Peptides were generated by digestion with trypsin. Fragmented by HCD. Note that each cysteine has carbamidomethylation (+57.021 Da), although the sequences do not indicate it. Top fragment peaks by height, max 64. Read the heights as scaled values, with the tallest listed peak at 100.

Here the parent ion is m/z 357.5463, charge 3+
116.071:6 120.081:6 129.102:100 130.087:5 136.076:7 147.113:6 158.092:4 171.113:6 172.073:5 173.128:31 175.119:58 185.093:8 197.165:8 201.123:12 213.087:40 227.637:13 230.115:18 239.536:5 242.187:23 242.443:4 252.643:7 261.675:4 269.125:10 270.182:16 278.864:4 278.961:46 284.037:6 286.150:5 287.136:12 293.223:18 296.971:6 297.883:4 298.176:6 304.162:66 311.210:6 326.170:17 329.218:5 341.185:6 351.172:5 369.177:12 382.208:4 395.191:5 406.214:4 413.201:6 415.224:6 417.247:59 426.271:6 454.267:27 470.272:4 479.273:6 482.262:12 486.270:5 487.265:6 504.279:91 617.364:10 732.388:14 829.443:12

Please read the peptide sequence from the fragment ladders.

The precursor sits at m/z 357.5463 with charge 3+, so the neutral mass is 1069.617 Da.

y series | from C-terminus | start H2O + H+ (19.018):
y1 175.119: +156.101 = R
y2 304.162: +129.043 = E
y3 417.247: +113.085 = L/I
y4 504.279: +87.032 = S
y5 617.364: +113.085 = L/I
y6 732.388: +115.024 = D
y7 829.443: +97.055 = P
End of the y ladder to MH+: 241.18 = a gap that could be K + L/I

b ladder as read from the N-terminus, with a proton (1.007) as the base:
b2 242.187: +241.180 = a gap that could be K + L/I
b4 454.267: +212.080 = a gap that could be D + P

Partial sequence: <241.180>PDLSLER. Mass does not tell L from I, so L stands for either.

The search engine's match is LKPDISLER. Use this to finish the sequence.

LK weighs 241.179, for the gap of 241.180.
Total: 1069.613 Da calculated, 1069.617 Da from the precursor.

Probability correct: 0.99
Matched peaks:
  175.12 y1
  304.16 y2
  417.25 y3
  504.28 y4
  252.64 y4^2
  617.36 y5
  732.39 y6
  829.44 y7
  415.22 y7^2
  479.27 y8^2
  242.19 b2
  454.27 b4
  227.64 b4^2
  158.09 y1-17
  286.15 y2-18
  287.14 y2-17
  486.27 y4-18
  470.27 y8-18^2
  426.27 a4
  173.13 int(IS-28)
  185.09 int(PD-28)
  201.12 int(IS)
  213.09 int(PD)
  326.17 int(PDI)
  341.19 int(KPD)
  413.20 int(PDIS)